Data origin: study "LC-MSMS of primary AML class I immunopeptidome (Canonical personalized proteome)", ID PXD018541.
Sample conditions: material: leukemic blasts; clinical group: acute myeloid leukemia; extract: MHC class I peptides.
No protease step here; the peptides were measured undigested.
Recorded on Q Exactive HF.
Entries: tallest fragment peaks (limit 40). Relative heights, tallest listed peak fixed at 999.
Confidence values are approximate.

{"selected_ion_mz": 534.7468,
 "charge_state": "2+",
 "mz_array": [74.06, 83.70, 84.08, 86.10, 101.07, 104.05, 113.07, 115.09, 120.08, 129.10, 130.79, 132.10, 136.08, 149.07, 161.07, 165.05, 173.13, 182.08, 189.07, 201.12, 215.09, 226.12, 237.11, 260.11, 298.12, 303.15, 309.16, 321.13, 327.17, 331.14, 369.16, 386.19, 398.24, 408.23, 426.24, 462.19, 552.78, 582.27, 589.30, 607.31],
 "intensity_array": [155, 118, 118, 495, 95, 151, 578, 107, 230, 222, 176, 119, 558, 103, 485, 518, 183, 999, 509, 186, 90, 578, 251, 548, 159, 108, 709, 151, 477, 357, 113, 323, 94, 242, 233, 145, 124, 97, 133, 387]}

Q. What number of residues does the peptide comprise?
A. It contains 10 residues.

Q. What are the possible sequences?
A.
- GMAAMPQTVY (99%)

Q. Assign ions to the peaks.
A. 74.06: imm(T) | 101.07: imm(Q) | 104.05: imm(M) | 136.08: imm(Y) | 161.07: a2+ | 182.08: y1+ | 189.07: b2+ | 260.11: b3+ | 303.15: a4+ | 309.16: int(PQT-H2O) | 327.17: int(PQT) | 331.14: b4+ | 426.24: int(PQTV) | 462.19: b5+ | 589.30: y5-H2O+ | 607.31: y5+

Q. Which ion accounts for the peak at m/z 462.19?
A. The ion b5+ gives the peak at m/z 462.19; it corresponds to the first 5 residues (GMAAM), charge 1+.

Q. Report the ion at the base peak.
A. What appears at m/z 182.08 is y1+, namely the last residue (Y), charge 1+.

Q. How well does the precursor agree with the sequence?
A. The theoretical m/z is 534.7463, which gives an error of +1.0 ppm.

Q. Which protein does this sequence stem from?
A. Stromal membrane-associated protein 2 (SMAP2, Q8WU79), residues 365 to 374.